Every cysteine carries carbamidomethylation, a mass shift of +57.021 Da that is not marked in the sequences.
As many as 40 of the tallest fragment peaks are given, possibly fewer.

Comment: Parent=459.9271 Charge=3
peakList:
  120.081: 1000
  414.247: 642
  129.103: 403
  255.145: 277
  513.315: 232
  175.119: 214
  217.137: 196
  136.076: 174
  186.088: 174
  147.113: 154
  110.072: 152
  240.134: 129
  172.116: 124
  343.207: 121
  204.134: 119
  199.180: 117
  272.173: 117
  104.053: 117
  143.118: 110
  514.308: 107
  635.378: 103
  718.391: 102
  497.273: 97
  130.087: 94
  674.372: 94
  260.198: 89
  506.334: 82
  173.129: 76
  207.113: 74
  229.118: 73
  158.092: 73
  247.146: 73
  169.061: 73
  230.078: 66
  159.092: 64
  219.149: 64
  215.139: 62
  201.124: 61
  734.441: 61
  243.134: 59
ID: KLTGNFGFVAAPR [firm]
PTMs: none
Molecular formula: C64H100N18O16
Theoretical neutral mass: 1376.7565 Da
Precursor error: +2.2 ppm
Share of listed intensity explained: 51%
Cleavages seen: 6 of 12
From protein: 3'(2'),5'-bisphosphate nucleotidase (NCU05342, Q1K8M2)
Fragment assignments:
  120.081 immonium F
  158.092 y1-NH3
  175.119 y1
  215.139 internal LT
  219.149 internal FV-CO
  240.134 internal AAP
  247.146 internal FV
  255.145 y2-NH3
  272.173 y2
  343.207 y3
  414.247 y4
  497.273 b5-NH3
  513.315 y5
  718.391 b7

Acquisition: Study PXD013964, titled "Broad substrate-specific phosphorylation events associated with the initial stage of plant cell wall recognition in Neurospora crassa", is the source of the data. Source species: Neurospora crassa. The sample: strain: FGSC 2489; genotype: wild type; medium: Vogel's salts, pre-grown on 2% sucrose; treatment: D-galacturonic acid + L-rhamnose; dose: 1 mM each; time: 2 minute. Proteolysis: trypsin. Instrument for these spectra: Q Exactive.